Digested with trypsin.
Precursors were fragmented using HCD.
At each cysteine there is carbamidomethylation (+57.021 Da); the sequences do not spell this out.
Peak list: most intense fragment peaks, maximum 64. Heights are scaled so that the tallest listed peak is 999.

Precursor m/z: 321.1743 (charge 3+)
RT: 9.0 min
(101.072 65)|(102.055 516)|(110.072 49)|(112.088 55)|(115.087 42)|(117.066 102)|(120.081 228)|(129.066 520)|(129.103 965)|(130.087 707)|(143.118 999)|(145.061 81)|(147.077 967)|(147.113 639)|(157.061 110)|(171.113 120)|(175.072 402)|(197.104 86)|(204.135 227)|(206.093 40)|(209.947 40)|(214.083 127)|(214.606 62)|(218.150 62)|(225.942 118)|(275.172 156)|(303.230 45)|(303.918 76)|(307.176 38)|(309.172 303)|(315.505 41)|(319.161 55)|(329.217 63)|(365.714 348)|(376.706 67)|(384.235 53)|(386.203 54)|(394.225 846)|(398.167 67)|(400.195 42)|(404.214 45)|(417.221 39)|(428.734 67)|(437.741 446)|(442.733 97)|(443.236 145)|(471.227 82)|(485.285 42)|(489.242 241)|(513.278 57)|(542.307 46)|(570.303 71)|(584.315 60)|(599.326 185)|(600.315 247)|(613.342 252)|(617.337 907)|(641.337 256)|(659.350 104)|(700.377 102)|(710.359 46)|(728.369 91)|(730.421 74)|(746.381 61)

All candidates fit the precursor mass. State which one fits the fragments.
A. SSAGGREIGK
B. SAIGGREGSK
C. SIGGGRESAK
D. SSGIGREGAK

The answer is D, SSGIGREGAK.

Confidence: 99%
Ion assignments:
ion	m/z
int. GA-CO	101.072
imm(E)	102.055
imm(R-NH3)	112.088
int. SG-CO	117.066
int. GA	129.066
y(1)-H2O	129.103
y(1)-NH3	130.087
int. GI-CO	143.118
int. SG	145.061
a(2)	147.077
y(1)	147.113
b(2)-H2O	157.061
int. GI	171.113
b(2)	175.072
b(3)-H2O	214.083
y(2)	218.150
y(3)	275.172
y(6) 2+	309.172
y(7) 2+	365.714
int. GIGR	384.235
y(4)-H2O	386.203
y(8) 2+	394.225
int. GREG	400.195
y(4)	404.214
y(9)-H2O 2+	428.734
y(9) 2+	437.741
y(5)-H2O	542.307
y(6)-H2O	599.326
y(6)-NH3	600.315
y(6)	617.337
y(7)	730.421